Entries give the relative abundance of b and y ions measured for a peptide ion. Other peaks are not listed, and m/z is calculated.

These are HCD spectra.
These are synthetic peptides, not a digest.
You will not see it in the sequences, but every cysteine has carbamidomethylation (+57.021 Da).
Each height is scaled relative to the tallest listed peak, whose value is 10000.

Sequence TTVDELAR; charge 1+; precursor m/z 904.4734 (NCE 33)
(175.1190 4600) = y1;(203.1026 900) = b2;(359.2401 2700) = y3;(417.1980 1300) = b4;(488.2827 10000) = y4
(546.2406 1600) = b5;(659.3246 800) = b6

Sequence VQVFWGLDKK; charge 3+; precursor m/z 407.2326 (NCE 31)
(138.1075 400) = y2^2;(147.1128 1400) = y1;(228.1343 6499) = b2;(252.1630 300) = y4^2;(275.2078 5601) = y2
(280.6738 300) = y5^2;(327.2027 2400) = b3;(373.7134 1000) = y6^2;(390.2347 2300) = y3;(447.2476 2300) = y7^2
(474.2711 300) = b4;(496.7818 700) = y8^2;(503.3188 1400) = y4;(560.3402 10000) = y5;(717.3719 200) = b6
(746.4196 7002) = y6;(893.4880 3799) = y7;(992.5564 200) = y8

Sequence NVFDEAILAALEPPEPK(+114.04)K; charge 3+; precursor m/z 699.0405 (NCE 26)
(147.1128 300) = y1;(214.1186 3101) = b2;(356.7030 100) = y5^2;(361.1870 500) = b3;(405.2294 6099) = y6^2
(469.7507 100) = y7^2;(486.3035 1400) = y3;(526.2928 100) = y8^2;(597.3299 200) = y10^2;(615.3461 100) = y4
(653.8719 200) = y11^2;(676.2937 400) = b6;(710.4139 100) = y12^2;(712.3988 900) = y5;(745.9325 200) = y13^2
(789.3777 600) = b7;(809.4516 10000) = y6;(810.4538 3999) = y14^2;(867.9673 500) = y15^2;(902.4618 500) = b8
(938.4942 1700) = y7;(941.5015 3601) = y16^2;(973.4989 700) = b9;(1044.5360 1300) = b10;(1051.5782 900) = y8
(1122.6154 800) = y9;(1157.6201 200) = b11;(1193.6525 600) = y10;(1286.6627 100) = b12;(1306.7366 300) = y11

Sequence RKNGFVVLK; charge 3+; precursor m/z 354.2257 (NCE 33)
(147.1128 10000) = y1;(228.6375 494) = b4^2;(260.1969 7529) = y2;(285.2033 1111) = b2;(302.1717 988) = b5^2
(351.7059 1357) = b6^2;(359.2653 3210) = y3;(399.2463 864) = b3;(456.2677 1729) = b4;(458.3337 1975) = y4
(603.3362 2964) = b5;(662.4236 370) = y6;(702.4045 5186) = b6;(801.4730 1482) = b7